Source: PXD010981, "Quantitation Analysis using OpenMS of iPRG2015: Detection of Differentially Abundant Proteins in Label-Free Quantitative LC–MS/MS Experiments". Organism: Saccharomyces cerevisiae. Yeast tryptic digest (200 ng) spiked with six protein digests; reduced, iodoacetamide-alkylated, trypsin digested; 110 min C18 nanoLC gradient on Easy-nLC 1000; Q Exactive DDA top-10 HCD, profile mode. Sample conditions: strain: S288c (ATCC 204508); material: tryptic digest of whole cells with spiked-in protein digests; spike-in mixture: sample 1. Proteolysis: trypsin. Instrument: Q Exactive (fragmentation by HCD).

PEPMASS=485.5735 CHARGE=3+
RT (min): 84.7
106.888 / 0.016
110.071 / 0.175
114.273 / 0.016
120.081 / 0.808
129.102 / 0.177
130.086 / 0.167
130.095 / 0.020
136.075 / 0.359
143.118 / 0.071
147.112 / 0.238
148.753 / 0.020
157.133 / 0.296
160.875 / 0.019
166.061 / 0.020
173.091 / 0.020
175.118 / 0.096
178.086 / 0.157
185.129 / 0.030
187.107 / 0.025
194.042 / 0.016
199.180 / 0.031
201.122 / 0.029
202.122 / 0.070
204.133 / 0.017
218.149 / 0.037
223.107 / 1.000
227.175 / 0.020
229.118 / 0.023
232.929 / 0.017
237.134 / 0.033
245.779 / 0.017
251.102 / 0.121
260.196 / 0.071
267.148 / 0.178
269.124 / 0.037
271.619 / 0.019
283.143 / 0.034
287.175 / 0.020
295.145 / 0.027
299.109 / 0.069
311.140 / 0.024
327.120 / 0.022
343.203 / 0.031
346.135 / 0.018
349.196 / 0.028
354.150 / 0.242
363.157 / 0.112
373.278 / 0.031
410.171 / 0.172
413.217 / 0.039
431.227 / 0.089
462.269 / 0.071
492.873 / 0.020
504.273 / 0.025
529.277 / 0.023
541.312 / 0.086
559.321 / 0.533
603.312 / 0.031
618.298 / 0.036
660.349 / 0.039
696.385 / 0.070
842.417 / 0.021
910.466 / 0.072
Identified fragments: 110.071 -> imm H | 120.081 -> imm F | 129.102 -> y1-H2O+ | 130.086 -> y1-NH3+ | 136.075 -> imm Y | 147.112 -> y1+ | 201.122 -> y2-NH3+ | 218.149 -> y2+ | 223.107 -> a2+ | 237.134 -> internal VH | 251.102 -> b2+ | 267.148 -> internal FF-CO | 283.143 -> internal YF-CO | 295.145 -> internal FF | 311.140 -> internal YF | 410.171 -> internal FFD | 413.217 -> internal PPFA | 462.269 -> y4+ | 529.277 -> y9++ | 559.321 -> y5+ | 696.385 -> y6+ | 910.466 -> y8+
Potential peptides:
#1 SYFFDVHPPFAK - 0.99
Mods: none; Chemical formula: C73H95N15O17; Calculated monoisotopic mass: 1453.7030 Da; Mass error: -3.0 ppm; Explained intensity: 68%; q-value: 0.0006; From protein: Dolichyl-phosphate-mannose--protein mannosyltransferase 4 (PMT4, P46971); Position in protein: 95-106; Species: Saccharomyces cerevisiae